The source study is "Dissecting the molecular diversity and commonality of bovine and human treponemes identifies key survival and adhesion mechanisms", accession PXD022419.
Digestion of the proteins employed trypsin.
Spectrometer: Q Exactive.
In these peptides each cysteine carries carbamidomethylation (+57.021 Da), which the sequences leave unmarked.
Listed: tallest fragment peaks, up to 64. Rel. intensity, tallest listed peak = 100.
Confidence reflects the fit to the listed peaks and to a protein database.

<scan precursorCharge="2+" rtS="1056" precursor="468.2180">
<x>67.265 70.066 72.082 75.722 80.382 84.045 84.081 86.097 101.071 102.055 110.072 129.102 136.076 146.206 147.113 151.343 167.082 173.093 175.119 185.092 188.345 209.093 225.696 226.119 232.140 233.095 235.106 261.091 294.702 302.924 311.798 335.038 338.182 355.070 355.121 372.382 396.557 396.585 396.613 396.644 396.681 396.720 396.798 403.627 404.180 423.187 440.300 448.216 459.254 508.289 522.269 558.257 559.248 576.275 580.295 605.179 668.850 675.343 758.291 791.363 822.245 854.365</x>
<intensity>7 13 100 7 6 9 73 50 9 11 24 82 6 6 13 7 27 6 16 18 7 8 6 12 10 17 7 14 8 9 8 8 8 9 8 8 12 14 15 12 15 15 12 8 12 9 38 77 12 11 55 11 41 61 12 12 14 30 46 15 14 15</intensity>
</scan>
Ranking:
1. EMVQSEGR (0.99)
PTMs: none | Elemental formula: C36H62N12O15S | Calculated mass: 934.4178 Da | Precursor error: +3.9 ppm | Bond coverage: 5 of 7 | Precursor neutral mass: 934.421 Da
Ion assignments:
175.119	y1
232.140	y2
448.216	y4
576.275	y5
675.343	y6
261.091	b2
559.248	y5-17
102.055	a1
233.095	a2
72.082	immonium V
84.045	immonium E-18
101.071	immonium Q